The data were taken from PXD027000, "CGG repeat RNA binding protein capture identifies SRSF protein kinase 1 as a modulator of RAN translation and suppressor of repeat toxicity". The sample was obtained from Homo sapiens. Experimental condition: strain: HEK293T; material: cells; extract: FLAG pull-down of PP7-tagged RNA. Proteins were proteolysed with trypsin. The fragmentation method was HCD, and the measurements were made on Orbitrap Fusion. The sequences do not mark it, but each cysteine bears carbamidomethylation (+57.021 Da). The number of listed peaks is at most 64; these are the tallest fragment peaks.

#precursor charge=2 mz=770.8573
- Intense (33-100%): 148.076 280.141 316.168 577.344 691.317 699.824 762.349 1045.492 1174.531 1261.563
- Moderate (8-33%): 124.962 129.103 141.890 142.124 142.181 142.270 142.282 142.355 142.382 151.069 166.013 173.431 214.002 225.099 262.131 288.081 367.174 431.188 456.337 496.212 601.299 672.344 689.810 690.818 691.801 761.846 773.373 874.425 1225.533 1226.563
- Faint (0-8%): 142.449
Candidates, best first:
1. AAHSEGNTTAGLDMR(+10): very strong, 99%
Share of listed intensity explained: 70%; Backbone bonds with an ion: 10 of 14; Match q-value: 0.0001; From protein: T-complex protein 1 subunit beta (CCT2, P78371); Protein positions: 467-481; Observed mass: 1539.700 Da; Residues whose order the peaks leave open: G6-N7, G11-L12, M14-R15
What each peak is: 316.17 (y2) | 1261.56 (y12) | 699.82 (y13(2+)) | 1045.49 (y10) | 1174.53 (y11) | 280.14 (b3) | 691.32 (y13-NH3(2+)) | 762.35 (p-NH3(2+)) | 690.82 (y13-H2O(2+)) | 1225.53 (b13) | 761.85 (p-H2O(2+)) | 773.37 (y7) | 367.17 (b4) | 262.13 (b3-H2O) | 601.30 (y5) | 874.43 (y8) | 431.19 (y3) | 672.34 (y6) | 496.21 (b5)